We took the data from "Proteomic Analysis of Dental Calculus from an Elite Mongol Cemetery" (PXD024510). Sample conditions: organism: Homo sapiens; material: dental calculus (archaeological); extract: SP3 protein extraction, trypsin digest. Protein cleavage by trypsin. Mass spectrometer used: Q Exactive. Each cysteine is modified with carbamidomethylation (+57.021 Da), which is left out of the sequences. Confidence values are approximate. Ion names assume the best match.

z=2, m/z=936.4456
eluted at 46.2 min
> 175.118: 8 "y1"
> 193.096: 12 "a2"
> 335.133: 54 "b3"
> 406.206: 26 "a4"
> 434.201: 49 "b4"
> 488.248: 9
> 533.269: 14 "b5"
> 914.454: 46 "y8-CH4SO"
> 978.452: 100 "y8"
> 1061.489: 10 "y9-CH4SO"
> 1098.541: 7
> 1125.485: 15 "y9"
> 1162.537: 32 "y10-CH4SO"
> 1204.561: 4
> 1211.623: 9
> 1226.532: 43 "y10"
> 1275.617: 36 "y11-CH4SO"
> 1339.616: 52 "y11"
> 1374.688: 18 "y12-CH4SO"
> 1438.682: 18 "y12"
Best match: GYNVVLTM[Oxidation]PETM[Oxidation]SLER
Match confidence: 0.90
Modified residues: oxidation on M8 and oxidation on M12
Monoisotopic mass: 1870.8805 Da
Cleavages seen: 7 of 15
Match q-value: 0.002
Precursor neutral mass: 1870.877 Da